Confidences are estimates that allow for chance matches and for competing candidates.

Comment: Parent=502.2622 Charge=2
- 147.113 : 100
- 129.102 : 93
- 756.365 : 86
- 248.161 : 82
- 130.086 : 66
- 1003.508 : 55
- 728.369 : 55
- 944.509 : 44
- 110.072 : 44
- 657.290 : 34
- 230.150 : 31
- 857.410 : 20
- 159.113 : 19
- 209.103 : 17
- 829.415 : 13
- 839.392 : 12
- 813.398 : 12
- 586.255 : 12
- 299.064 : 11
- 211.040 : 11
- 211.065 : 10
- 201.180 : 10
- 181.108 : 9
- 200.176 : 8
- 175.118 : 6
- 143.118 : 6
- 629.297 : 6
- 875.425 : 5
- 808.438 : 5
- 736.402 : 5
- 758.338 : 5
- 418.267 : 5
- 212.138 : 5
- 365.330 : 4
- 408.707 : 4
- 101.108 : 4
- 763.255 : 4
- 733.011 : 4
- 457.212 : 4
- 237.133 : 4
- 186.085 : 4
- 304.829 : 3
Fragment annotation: imm K = 101.108, y1-H2O = 129.102, y1-NH3 = 130.086, y1 = 147.113, b2 = 186.085, y2-H2O = 230.150, y2 = 248.161, y4 = 418.267, b4 = 457.212, b5 = 586.255, a6 = 629.297, b6 = 657.290, a7 = 728.369, b7 = 756.365, a8 = 829.415, b8-H2O = 839.392, b8 = 857.410
Top hit: ANDREAVTK - 98%
Mods: none
Calculated mass: 1002.5094 Da
Error: +0.4 ppm
Intensity explained: 67%
Bonds covered: 6 of 8
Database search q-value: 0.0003
Organism: Bacillus subtilis
Measured neutral mass: 1002.510 Da
Stretches of unproven order: A1-N2, D3-R4

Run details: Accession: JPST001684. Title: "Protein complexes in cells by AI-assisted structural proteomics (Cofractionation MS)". This one is from Bacillus subtilis subsp. subtilis str. 168. Conditions of this sample: strain: 168. Cleavage enzyme: trypsin. The spectra were recorded on Q Exactive.